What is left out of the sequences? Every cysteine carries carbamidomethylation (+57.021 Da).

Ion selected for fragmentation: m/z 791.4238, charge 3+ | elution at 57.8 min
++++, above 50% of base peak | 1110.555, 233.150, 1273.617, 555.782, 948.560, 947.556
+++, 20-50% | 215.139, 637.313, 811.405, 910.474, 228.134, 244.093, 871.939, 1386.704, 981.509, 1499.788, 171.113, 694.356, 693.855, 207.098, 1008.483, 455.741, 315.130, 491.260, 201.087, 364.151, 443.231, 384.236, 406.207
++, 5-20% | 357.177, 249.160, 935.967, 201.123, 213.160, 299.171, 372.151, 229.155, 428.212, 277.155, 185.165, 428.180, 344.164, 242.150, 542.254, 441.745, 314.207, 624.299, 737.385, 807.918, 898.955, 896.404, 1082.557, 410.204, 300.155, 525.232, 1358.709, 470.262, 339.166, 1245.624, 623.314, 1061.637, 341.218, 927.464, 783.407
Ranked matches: {"LNRPSNEVAEYLLNEAGVAVLT": "firm, 99%"}
Modifications: none; Formula: C104H170N28O35; Calculated mass: 2371.2383 Da; Precursor mass error: +4.7 ppm; Cleavages seen: 12 of 21; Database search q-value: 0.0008; From protein: Aminotransferase (COPRO5265_1194, B5Y9Q5); Position in protein: 331-352; Organism: Coprothermobacter proteolyticus; Residues whose order the peaks leave open: L1-N2, P4-E7, N14-E15, A16-G17, V18-V20, L21-T22
What each peak is: 171.113 = int. VA | 185.165 = int. VL-CO | 201.087 = int. AE | 213.160 = int. VL | 215.139 = y2-H2O | 228.134 = b2 | 233.150 = y2 | 244.093 = int. NE | 249.160 = int. YL-CO | 277.155 = int. YL | 299.171 = int. AGVA | 300.155 = int. EVA | 314.207 = y3-H2O | 315.130 = int. NEA | 339.166 = int. LNE-H2O | 341.218 = int. LLN | 357.177 = int. LNE | 364.151 = int. AEY | 372.151 = int. NEAG | 384.236 = b3 | 406.207 = b7^2+ | 428.180 = int. PSNE | 428.212 = int. LNEA | 455.741 = b8^2+ | 470.262 = int. LLNE | 491.260 = b9^2+ | 555.782 = b10^2+ | 637.313 = b11^2+ | 693.855 = b12^2+ | 694.356 = b12^2+ isotope | 783.407 = a7 | 811.405 = b7 | 871.939 = b15^2+ | 910.474 = b8 | 927.464 = b17-NH3^2+ | 935.967 = b17^2+ | 981.509 = b9 | 1082.557 = a10 | 1110.555 = b10 | 1245.624 = a11 | 1273.617 = b11 | 1358.709 = a12 | 1386.704 = b12 | 1499.788 = b13

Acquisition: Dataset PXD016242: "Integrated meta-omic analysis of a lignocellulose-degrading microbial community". Sample conditions: organism: SEM1b microbial consortium (Ruminiclostridium thermocellum, Coprothermobacter proteolyticus, Methanothermobacter thermautotrophicus and others); material: cells from culture; medium: spruce cellulose medium; time: 38 h. Protein cleavage by trypsin. How were the spectra acquired? On Q Exactive, using HCD.